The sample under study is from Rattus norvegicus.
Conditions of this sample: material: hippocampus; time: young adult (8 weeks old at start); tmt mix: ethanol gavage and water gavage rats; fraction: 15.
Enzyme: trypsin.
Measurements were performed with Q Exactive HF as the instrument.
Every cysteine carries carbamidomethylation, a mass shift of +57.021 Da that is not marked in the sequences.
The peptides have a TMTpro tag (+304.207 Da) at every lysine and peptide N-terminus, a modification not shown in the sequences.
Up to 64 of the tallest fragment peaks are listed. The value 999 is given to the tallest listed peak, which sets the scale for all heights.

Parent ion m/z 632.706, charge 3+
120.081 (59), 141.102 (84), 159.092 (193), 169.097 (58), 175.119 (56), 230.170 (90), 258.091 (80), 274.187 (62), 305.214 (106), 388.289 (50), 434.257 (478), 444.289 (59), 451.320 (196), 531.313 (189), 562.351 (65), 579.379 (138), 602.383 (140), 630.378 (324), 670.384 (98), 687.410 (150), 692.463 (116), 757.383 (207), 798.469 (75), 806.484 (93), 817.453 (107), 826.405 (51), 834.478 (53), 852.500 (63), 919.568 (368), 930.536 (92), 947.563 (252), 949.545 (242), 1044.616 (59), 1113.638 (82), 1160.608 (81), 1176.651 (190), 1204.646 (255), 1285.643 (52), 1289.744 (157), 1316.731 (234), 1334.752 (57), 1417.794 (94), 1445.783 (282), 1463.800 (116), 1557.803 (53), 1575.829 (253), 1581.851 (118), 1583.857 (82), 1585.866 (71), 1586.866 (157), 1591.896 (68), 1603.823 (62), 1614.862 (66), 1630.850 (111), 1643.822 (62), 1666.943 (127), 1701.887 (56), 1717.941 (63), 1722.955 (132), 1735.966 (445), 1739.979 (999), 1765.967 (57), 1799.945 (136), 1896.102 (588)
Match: RPEFLPCLQK
Assignment confidence: 99%
PTMs: only the fixed ones
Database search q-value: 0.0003
Organism: Rattus norvegicus
Peak annotations: 451.32 = y1, 579.38 = y2, 692.46 = y3, 852.50 = y4, 949.55 = y5, 687.41 = b3, 834.48 = b4, 947.56 = b5, 1044.62 = b6, 1204.65 = b7, 1445.78 = b9, 562.35 = y2-NH3, 1417.79 = y9-H2O, 670.38 = b3-NH3, 817.45 = b4-NH3, 930.54 = b5-NH3, 806.48 = a4, 919.57 = a5, 1176.65 = a7, 1896.10 = prec, 120.08 = Imm-F, 305.21 = intact tag